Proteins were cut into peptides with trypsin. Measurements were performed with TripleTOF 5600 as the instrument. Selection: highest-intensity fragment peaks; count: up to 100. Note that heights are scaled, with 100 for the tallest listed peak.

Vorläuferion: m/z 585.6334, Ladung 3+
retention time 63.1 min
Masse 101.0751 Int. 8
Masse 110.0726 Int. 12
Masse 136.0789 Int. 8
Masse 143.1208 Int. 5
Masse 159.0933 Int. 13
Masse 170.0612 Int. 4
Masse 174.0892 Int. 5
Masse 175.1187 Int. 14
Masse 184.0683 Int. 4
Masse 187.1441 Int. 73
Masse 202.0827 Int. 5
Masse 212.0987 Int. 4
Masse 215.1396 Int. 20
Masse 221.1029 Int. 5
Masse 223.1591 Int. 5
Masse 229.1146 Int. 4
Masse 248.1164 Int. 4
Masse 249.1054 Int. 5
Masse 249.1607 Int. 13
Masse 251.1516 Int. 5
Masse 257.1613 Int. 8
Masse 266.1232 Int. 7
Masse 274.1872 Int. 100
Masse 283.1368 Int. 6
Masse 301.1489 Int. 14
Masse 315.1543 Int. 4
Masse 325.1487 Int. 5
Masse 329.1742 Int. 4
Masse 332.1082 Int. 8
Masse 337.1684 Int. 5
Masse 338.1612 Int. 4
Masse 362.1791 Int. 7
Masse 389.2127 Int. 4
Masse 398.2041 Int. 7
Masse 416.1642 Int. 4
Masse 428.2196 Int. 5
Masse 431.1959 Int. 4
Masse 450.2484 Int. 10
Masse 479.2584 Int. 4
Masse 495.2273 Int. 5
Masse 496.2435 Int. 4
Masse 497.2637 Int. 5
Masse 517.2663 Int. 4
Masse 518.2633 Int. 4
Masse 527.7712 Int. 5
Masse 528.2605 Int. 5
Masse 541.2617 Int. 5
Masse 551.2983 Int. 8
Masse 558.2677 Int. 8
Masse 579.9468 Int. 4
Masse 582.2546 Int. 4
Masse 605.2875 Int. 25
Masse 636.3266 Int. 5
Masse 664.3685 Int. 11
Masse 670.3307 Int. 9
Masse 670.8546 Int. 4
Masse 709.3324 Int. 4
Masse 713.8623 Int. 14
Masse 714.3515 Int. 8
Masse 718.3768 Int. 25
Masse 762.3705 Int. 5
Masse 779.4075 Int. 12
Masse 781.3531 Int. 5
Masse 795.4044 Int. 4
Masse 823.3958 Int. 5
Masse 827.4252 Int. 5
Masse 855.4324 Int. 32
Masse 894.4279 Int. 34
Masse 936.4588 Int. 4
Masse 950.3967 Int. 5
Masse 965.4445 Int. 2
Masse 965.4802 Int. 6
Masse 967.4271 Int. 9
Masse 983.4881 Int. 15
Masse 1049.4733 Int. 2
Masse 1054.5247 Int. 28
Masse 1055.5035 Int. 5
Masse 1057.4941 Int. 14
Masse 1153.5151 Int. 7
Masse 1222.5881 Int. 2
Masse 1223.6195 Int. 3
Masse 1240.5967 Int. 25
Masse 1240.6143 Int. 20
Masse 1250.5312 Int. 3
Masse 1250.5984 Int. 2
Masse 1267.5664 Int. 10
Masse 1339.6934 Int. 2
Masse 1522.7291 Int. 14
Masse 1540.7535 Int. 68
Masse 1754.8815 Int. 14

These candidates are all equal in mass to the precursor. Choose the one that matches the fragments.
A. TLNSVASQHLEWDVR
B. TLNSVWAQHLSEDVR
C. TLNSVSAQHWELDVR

Answer: B (TLNSVWAQHLSEDVR).

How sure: firm
Fragment assignments: 175.1187 = y1, 274.1872 = y2, 389.2127 = y3, 518.2633 = y4, 605.2875 = y5, 718.3768 = y6, 855.4324 = y7, 428.2196 = y7 2+, 983.4881 = y8, 1054.5247 = y9, 527.7712 = y9 2+, 1240.6143 = y10, 1339.6934 = y11, 670.3307 = y11 2+, 713.8623 = y12 2+, 1540.7535 = y13, 827.4252 = y14 2+, 215.1396 = b2, 257.1613 = y2-NH3, 965.4802 = y8-H2O, 1222.5881 = y10-H2O, 1522.7291 = y13-H2O, 762.3705 = y13-NH3 2+, 398.2041 = b4-H2O, 497.2637 = b5-H2O, 187.1441 = a2, 579.9468 = p-NH3 3+, 1754.8815 = p, 174.0892 = NS-CO internal, 202.0827 = NS internal, 251.1516 = HL internal, 266.1232 = QH internal, 301.1489 = NSV internal, 332.1082 = SED internal, 110.0726 = imm H, 159.0933 = imm W
Looks chimeric with: LYDDLTAGFR, 2+, precursor 585.79. Ions: 450.2484 = y4, 551.2983 = y5, 779.4075 = y7, 894.4279 = y8, 1057.4941 = y9